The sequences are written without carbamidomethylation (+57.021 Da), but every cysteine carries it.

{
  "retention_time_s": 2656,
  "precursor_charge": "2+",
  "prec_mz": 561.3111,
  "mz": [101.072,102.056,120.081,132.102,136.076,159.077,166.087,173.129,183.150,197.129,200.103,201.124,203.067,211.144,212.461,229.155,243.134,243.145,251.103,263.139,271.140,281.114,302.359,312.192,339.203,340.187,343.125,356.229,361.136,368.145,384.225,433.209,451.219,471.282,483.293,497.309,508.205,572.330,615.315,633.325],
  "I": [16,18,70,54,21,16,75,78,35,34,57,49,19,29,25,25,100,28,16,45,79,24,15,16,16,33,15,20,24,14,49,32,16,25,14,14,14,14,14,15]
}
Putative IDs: {"TVSYVTPIEL": "99%"}
Calculated mass: 1120.6016 Da; Precursor error: +5.4 ppm; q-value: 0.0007; Neutral mass: 1120.608 Da; Specificity: one end was not made by the enzyme; Order not fixed by the main ion series: T1-V2, S3-Y4, P7-E9
Annotation: imm E at 102.056, y1+ at 132.102, imm Y at 136.076, a2+ at 173.129, b2+ at 201.124, y2-H2O+ at 243.134, int TPI at 312.192, int PIE at 340.187, b4-H2O+ at 433.209, b4+ at 451.219, y4+ at 471.282, y5+ at 572.330, b6-H2O+ at 633.325

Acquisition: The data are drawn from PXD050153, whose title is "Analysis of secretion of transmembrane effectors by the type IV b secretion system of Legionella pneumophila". Organism(s): Legionella pneumophila. Protein digestion was performed with trypsin. These are HCD spectra acquired on Q Exactive.